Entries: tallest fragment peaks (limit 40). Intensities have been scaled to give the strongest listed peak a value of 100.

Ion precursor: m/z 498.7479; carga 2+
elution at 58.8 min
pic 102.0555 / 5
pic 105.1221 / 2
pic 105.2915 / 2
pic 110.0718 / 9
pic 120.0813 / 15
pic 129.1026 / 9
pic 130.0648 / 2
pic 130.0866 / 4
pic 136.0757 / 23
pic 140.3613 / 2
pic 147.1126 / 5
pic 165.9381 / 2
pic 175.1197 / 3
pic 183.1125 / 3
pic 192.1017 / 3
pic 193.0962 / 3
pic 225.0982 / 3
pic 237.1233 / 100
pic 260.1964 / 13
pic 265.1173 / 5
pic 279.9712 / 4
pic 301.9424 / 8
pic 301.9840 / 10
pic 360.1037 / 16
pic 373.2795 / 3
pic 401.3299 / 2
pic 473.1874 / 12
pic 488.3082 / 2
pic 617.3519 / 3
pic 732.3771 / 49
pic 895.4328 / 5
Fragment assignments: 147.1126 (y1) | 260.1964 (y2) | 373.2795 (y3) | 488.3082 (y4) | 617.3519 (y5) | 732.3771 (y6) | 895.4328 (y7) | 265.1173 (b2) | 129.1026 (y1-H2O) | 130.0866 (y1-NH3) | 237.1233 (a2) | 360.1037 (int(DED)) | 473.1874 (int(DEDL)) | 102.0555 (E immonium) | 136.0757 (Y immonium)
Interpretation: TYDEDLLK
Confidence in the match: good, 95%
Next best: TYEDDLLK (speculative, 5%)
Another sequence also explains some of the peaks.
Molecular formula: C44H69N9O17
Backbone bonds with an ion: 7 of 7
Precursor neutral mass: 995.481 Da
Order not shown by the fragments: none

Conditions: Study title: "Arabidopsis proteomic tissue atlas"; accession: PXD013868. Sample origin: Arabidopsis thaliana. Protein digestion was performed with trypsin. Note that the data were acquired on Q Exactive HF with HCD fragmentation.